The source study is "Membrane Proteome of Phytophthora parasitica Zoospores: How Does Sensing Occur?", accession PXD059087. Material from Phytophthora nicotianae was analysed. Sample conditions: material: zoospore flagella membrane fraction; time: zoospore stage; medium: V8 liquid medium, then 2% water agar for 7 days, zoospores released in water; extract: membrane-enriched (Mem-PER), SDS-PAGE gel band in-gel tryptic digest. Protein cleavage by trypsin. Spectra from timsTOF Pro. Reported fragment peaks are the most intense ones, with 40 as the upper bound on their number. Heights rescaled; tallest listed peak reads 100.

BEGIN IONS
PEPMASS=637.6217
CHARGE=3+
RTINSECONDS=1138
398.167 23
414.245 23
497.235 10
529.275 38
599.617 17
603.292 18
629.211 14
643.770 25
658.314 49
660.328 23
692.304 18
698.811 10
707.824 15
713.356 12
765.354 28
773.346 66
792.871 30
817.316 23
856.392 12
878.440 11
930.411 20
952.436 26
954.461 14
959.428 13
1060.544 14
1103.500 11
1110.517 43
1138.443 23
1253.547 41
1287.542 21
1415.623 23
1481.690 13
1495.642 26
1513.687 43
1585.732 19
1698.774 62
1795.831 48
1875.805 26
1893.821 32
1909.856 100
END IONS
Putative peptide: DPNAVKPDDWDEDAPAR (confidence 0.99)
PTMs: none
Calculated monoisotopic mass: 1909.8442 Da
Matched intensity: 48%
Cleavages seen: 11 of 16
Measured neutral mass: 1909.843 Da
Order taken from the database: P7-D9, A14-R17
Fragment assignments: 398.167 (b4); 414.245 (y4); 497.235 (b5); 529.275 (y5); 643.770 (y11++); 658.314 (y6); 698.811 (y12-H2O++); 707.824 (y12++); 773.346 (y7); 792.871 (y14++); 952.436 (b9); 959.428 (y8); 1253.547 (b11); 1513.687 (y13); 1698.774 (y15); 1795.831 (y16)